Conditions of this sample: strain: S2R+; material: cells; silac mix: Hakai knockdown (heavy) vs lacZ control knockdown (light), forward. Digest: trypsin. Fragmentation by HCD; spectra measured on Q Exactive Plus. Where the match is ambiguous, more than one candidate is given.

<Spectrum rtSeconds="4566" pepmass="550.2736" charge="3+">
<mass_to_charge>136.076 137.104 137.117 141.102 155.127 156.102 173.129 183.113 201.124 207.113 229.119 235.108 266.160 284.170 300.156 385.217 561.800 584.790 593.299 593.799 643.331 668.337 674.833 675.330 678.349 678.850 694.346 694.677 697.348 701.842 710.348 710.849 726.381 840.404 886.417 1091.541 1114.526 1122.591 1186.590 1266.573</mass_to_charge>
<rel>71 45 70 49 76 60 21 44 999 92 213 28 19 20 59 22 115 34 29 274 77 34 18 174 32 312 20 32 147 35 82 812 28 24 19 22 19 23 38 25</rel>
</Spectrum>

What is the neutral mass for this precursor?
Mass (neutral) 1647.799 Da, computed as (m/z − 1.00728) × 3.

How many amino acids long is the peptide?
13 residues long.

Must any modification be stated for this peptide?
Yes, modified as follows: a heavy SILAC label on R7, oxidation on M10 and a heavy SILAC label on K13.

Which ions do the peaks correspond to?
155.127 is y(1) +K[+8.0142]; 284.170 is y(2) +E; 385.217 is y(3) +T; 1186.590 is y(9); 593.799 is y(9)^2; 675.330 is y(10)^2 +Y; 710.849 is y(11)^2 +A; 229.119 is b(2) +DI; 300.156 is b(3) +A; 137.117 is y(1)-H2O; 266.160 is y(2)-H2O; 1122.591 is y(9)-CH4SO; 561.800 is y(9)-CH4SO^2; 584.790 is y(9)-H2O^2; 643.331 is y(10)-CH4SO^2; 678.850 is y(11)-CH4SO^2; 701.842 is y(11)-H2O^2; 201.124 is a(2); 207.113 is int. AY-CO; 235.108 is int. AY; 136.076 is Y immonium

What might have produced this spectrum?
DIAYPLR[+10.0083]DYM[+15.9949]TEK[+8.0142]
Confidence: high
Also possible: n/a